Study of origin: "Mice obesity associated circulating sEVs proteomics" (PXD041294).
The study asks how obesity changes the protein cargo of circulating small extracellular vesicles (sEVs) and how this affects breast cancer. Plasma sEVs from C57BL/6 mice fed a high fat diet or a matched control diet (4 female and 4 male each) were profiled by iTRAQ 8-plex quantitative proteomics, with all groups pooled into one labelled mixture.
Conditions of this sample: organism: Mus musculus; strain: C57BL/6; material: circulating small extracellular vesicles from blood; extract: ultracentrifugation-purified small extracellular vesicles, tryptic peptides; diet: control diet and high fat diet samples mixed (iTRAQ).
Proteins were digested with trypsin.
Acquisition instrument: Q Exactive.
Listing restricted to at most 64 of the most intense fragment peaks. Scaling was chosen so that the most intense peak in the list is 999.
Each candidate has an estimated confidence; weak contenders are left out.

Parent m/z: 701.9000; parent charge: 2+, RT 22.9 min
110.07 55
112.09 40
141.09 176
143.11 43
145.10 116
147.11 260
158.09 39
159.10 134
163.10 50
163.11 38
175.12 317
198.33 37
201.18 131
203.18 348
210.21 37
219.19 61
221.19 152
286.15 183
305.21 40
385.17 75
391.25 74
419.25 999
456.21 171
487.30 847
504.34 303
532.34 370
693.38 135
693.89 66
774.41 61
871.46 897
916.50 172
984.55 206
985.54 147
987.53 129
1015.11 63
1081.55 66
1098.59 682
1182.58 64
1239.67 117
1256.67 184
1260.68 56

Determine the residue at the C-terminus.
Arginine, written R.

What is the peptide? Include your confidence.
(itraq8)-NLPATDAIQR
ID confidence: very strong

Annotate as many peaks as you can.
y1 = 175.12, y4 = 487.30, y7 = 774.41, y8 = 871.46, y9 = 984.55, b1 = 419.25, b2 = 532.34, b6 = 916.50, b7 = 987.53, y1-NH3 = 158.09, y2-NH3 = 286.15, a1 = 391.25, a2 = 504.34, precursor-NH3²⁺ = 693.38, PATD internal = 385.17, PATDA internal = 456.21, imm R-NH3 = 112.09, cleaved tag = 305.21

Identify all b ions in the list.
b1, b2, b6 and b7.

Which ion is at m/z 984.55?
m/z 984.55 is y9: the last 9 residues (LPATDAIQR), charge 1+.

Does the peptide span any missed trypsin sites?
Count: 0.